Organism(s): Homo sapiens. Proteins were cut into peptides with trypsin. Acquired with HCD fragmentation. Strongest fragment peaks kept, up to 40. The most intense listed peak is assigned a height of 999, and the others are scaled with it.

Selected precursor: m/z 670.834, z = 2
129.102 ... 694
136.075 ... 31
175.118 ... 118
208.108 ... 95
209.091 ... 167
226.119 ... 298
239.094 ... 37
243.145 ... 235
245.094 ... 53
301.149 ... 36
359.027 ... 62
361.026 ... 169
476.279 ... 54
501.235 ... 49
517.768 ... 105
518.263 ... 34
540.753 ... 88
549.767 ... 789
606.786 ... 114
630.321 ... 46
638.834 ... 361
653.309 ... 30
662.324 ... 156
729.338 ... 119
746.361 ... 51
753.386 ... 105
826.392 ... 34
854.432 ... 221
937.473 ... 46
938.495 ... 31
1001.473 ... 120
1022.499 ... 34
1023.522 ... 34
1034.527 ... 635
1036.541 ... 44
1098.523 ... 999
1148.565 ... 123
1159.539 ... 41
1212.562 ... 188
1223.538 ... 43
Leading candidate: KNPM(ox)TNYTTVR
How sure: high, 99%
Other candidates: none close
Formula: C56H93N17O19S
Explained intensity: 73%
Backbone bonds with an ion: 7 of 10
Taxon: Homo sapiens
Measured neutral mass: 1339.653 Da
Assignments: 175.118 y1 +R | 476.279 y4 +TTV | 753.386 y6 +NY | 854.432 y7 +T | 1001.473 y8 +M(ox) | 501.235 y8^2 | 1098.523 y9 +P | 549.767 y9^2 | 1212.562 y10 +N | 606.786 y10^2 | 243.145 b2 +KN | 937.473 y8-CH4SO | 1034.527 y9-CH4SO | 517.768 y9-CH4SO^2 | 540.753 y9-H2O^2 | 1148.565 y10-CH4SO | 226.119 b2-NH3 | 638.834 precursor-CH4SO^2 | 662.324 precursor-NH3^2 | 245.094 internal PM(ox) | 136.075 immonium Y